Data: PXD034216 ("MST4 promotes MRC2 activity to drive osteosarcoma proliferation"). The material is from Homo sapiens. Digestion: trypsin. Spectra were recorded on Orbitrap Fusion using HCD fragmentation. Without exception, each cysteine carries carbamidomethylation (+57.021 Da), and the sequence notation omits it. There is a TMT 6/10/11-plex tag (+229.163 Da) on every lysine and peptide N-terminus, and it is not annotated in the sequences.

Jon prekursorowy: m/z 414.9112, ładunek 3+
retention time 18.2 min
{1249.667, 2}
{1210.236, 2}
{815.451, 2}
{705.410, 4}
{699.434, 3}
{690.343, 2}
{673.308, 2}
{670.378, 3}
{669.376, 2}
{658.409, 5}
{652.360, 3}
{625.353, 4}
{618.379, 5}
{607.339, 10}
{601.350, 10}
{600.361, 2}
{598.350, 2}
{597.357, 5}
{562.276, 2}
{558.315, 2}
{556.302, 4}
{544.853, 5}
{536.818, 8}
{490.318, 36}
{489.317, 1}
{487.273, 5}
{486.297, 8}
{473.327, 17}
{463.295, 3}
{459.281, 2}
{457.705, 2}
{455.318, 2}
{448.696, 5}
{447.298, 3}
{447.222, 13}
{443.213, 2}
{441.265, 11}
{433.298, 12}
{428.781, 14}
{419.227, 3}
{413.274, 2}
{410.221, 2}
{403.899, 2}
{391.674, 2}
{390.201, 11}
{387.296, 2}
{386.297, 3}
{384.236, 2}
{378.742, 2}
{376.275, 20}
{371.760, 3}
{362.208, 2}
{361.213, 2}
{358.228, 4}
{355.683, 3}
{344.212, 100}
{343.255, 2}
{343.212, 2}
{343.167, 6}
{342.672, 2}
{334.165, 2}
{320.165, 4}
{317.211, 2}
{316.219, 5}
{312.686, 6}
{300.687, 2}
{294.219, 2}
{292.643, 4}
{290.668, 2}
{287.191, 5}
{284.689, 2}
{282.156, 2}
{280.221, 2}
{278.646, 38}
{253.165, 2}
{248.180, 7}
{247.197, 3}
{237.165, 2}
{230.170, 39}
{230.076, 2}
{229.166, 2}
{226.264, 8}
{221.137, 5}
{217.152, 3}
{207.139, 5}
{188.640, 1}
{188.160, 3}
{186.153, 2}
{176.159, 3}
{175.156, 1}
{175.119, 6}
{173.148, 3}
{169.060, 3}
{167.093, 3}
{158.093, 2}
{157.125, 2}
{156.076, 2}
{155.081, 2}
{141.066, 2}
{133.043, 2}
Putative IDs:
  GGPPSQGGK: 0.99
Modified residues: only the fixed ones
Elemental formula: C48[13C]8H93N13[15N]2O16
Mass error: -1.3 ppm
Share of listed intensity explained: 46%
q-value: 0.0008
From protein: Ribosome biogenesis regulatory protein homolog (RRS1, Q15050)
Residues: 325-333
Precursor neutral mass: 1241.712 Da
Order not shown by the fragments: none
Marked peaks: 344.212 (b_2); 230.170 (tag ion); 490.318 (y_3); 376.275 (y_1); 433.298 (y_2); 441.265 (b_3); 607.339 (b_5-H2O); 601.350 (y_4-NH3); 287.191 (b_1); 597.357 (a_5); 618.379 (y_4); 316.219 (a_2); 625.353 (b_5); 705.410 (y_5); 217.152 (y_2^2+); 413.274 (a_3); 600.361 (y_4-H2O); 188.640 (y_1^2+)